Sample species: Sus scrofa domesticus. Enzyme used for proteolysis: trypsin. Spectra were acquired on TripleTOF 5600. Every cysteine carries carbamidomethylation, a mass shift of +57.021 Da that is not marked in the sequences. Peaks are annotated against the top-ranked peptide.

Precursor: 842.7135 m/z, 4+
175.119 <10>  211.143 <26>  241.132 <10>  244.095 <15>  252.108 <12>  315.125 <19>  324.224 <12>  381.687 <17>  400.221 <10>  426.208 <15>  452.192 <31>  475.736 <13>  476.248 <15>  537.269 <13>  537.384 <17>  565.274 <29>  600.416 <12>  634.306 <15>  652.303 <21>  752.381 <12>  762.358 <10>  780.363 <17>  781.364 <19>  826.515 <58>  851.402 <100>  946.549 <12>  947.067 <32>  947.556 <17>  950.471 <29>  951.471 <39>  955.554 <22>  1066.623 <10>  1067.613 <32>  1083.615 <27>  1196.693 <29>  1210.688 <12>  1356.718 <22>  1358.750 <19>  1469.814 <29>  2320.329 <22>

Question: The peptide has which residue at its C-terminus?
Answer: Arginine [R].

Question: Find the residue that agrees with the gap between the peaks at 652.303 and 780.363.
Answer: Spacing 128.060 -> glutamine (Q), residue mass 128.059.

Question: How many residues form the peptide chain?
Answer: The peptide has 31 residues.

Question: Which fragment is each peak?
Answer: 175.12 [y1], 600.42 [y5], 826.52 [y7], 955.55 [y8], 1083.62 [y9], 1196.69 [y10], 1356.72 [y11], 1469.81 [y12], 946.55 [y16^2], 1358.75 [y25^2], 252.11 [b2], 452.19 [b4], 565.27 [b5], 652.30 [b6], 780.36 [b7], 851.40 [b8], 426.21 [b8^2], 950.47 [b9], 475.74 [b9^2], 634.31 [b6-H2O], 762.36 [b7-H2O], 381.69 [b7-H2O^2], 211.14 [internal IP], 244.10 [internal DAG], 400.22 [internal LSQA]

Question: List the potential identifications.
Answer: HNAELSQAVVDAGAIPLLVLCIQEPEIALKR
Confidence: 99%

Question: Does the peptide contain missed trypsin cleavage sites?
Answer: Uncut after K30; total 1.